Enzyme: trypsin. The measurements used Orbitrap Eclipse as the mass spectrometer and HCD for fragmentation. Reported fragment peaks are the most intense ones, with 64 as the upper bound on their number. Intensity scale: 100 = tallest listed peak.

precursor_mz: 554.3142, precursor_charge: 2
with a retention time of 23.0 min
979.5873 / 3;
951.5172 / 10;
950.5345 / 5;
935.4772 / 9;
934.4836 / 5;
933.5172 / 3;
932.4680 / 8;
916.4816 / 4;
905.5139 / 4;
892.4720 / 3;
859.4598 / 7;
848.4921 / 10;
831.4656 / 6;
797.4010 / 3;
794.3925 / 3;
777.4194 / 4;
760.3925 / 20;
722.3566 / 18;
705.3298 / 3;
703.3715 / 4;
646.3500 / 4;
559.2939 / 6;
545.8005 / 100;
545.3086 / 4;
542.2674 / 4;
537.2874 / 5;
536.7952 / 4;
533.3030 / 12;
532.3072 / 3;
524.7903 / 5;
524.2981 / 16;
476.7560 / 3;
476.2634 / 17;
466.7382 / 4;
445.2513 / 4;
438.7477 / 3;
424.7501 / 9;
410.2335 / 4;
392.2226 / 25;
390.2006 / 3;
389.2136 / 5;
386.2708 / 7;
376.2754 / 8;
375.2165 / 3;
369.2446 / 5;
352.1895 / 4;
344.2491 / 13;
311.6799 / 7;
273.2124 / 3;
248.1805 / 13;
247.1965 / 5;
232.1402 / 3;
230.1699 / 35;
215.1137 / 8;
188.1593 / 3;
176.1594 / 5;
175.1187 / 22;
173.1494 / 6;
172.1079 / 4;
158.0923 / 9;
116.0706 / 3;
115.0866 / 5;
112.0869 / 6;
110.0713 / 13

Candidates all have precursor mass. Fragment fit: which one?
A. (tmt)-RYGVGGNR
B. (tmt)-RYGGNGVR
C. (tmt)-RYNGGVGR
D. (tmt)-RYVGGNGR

Option C. Matches (b and y ions) = 6 for A, 8 for B, 10 for C and 7 for D.

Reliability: high, 99%
Explained peaks: 112.0869 is immonium R-NH3, 158.0923 is y1-NH3, 175.1187 is y1, 215.1137 is y2-NH3, 230.1699 is whole tag, 232.1402 is y2, 352.1895 is b4-NH3(2+), 386.2708 is b1, 389.2136 is b5(2+), 438.7477 is b6(2+), 445.2513 is y5, 532.3072 is b2-NH3, 542.2674 is y6-NH3, 545.3086 is p-H2O(2+), 545.8005 is p-NH3(2+), 559.2939 is y6, 646.3500 is b3-NH3, 703.3715 is b4-NH3, 705.3298 is y7-NH3, 722.3566 is y7, 760.3925 is b5-NH3, 777.4194 is b5, 859.4598 is b6-NH3, 905.5139 is a7, 916.4816 is b7-NH3, 933.5172 is b7